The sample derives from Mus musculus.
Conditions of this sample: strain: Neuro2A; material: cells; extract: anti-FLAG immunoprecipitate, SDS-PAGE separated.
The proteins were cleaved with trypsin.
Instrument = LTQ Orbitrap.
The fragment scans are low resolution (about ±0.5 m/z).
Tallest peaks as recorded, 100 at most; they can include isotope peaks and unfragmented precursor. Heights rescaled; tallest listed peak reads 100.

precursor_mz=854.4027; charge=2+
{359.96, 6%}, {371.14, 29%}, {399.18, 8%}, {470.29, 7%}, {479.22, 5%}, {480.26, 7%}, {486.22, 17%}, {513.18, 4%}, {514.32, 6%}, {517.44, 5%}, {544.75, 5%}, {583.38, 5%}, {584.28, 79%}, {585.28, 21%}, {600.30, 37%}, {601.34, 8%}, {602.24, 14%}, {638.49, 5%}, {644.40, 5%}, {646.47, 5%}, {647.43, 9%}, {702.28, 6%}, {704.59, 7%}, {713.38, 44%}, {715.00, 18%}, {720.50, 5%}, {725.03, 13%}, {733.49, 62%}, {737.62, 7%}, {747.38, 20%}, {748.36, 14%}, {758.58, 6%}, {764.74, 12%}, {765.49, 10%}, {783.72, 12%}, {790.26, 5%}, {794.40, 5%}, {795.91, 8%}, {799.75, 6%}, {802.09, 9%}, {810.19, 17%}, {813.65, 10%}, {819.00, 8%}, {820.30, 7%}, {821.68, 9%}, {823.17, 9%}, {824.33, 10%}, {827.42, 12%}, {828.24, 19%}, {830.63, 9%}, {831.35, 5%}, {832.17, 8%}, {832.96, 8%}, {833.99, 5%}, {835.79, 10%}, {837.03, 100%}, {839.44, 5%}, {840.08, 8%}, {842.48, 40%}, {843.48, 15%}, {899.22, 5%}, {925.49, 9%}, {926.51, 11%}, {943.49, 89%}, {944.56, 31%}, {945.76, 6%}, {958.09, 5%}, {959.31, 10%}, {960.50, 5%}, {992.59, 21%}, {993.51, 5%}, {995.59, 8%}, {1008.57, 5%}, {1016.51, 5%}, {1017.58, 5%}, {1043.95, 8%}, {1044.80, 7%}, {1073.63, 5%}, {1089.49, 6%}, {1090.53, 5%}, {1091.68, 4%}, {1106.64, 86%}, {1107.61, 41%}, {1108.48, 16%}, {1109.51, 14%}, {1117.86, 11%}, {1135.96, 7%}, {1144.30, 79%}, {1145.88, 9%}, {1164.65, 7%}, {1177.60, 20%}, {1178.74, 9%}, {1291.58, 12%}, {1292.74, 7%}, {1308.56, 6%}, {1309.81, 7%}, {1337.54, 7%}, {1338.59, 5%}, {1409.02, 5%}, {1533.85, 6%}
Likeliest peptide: EIC(pam)NAYTELNDPVR
Reliability: 90%
Mods: propionamide on C3
Calculated monoisotopic mass: 1706.7934 Da
Error: -1.5 ppm
Matched intensity: 50%
Bond coverage: 10 of 13
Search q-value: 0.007
Taxon: Mus musculus
Fragment assignments: 371.14 -> y3; 486.22 -> y4; 600.30 -> y5; 713.38 -> y6; 842.48 -> y7; 943.49 -> y8; 1106.64 -> y9; 1177.60 -> y10; 1291.58 -> y11; 646.47 -> y11++; 733.49 -> y12++; 602.24 -> b5; 1337.54 -> b11; 824.33 -> y7-H2O; 925.49 -> y8-H2O; 926.51 -> y8-NH3; 1089.49 -> y9-NH3; 399.18 -> b3-H2O; 513.18 -> b4-H2O; 514.32 -> b4-NH3; 584.28 -> b5-H2O; 747.38 -> b6-H2O; 601.34 -> y5 M+1; 843.48 -> y7 M+1; 944.56 -> y8 M+1; 1107.61 -> y9 M+1; 1178.74 -> y10 M+1; 1292.74 -> y11 M+1; 1338.59 -> b11 M+1